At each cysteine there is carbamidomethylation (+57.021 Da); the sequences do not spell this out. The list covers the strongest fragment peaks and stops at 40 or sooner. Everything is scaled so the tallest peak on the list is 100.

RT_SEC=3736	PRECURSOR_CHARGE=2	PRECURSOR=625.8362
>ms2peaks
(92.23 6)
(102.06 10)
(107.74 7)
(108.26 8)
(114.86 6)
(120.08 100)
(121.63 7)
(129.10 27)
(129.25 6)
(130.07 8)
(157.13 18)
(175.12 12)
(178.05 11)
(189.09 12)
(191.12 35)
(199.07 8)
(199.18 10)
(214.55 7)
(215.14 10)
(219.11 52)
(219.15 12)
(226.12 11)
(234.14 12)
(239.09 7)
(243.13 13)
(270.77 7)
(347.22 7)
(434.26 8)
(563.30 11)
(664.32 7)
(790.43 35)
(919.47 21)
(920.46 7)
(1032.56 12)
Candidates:
* FALEGAVESLSK - high
PTMs: none
Calculated mass: 1249.6554 Da
Bonds covered: 7 of 11
Organism: Aspergillus brasiliensis
Neutral mass: 1249.658 Da
Stretches of unproven order: F1-A2, G5-V7, S11-K12
Interpreted peaks: 102.06 = imm. E | 120.08 = imm. F | 129.10 = y(1)-H2O+ | 191.12 = a(2)+ | 215.14 = internal LE-CO | 219.11 = b(2)+ | 234.14 = y(2)+ | 243.13 = internal LE | 347.22 = y(3)+ | 434.26 = y(4)+ | 563.30 = y(5)+ | 790.43 = y(8)+ | 919.47 = y(9)+ | 1032.56 = y(10)+

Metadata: Source species: Aspergillus brasiliensis CBS 101740. Recorded for this sample: strain: CBS 101740; material: conidia; treatment: pulsed light; dose: 1.24 J/cm2. Proteins were proteolysed with trypsin. These spectra were measured on Q Exactive HF.